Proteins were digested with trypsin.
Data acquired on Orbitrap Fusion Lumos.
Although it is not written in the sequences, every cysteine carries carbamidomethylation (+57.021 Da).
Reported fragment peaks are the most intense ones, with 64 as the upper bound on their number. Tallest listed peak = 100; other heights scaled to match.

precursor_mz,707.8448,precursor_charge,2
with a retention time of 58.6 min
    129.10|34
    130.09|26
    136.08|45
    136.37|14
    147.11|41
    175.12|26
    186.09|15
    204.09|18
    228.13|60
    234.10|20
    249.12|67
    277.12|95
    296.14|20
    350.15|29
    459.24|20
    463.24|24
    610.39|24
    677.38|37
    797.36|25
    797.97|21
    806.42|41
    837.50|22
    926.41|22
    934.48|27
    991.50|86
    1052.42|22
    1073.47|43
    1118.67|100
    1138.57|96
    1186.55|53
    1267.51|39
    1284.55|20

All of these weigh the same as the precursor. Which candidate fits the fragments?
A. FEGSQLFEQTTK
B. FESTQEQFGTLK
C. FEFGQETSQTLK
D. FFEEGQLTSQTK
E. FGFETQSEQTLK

FEFGQETSQTLK, choice C. Matching the b and y ions to the spectrum gives 3 for A, 3 for B, 7 for C, 3 for D and 3 for E.

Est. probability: 0.99
Fragment assignments: y1-H2O at 129.10 | y1-NH3 at 130.09 | y1 at 147.11 | internal-GQ at 186.09 | a2 at 249.12 | b2 at 277.12 | y6 at 677.38 | y7 at 806.42 | y8 at 934.48 | y9 at 991.50 | y10 at 1138.57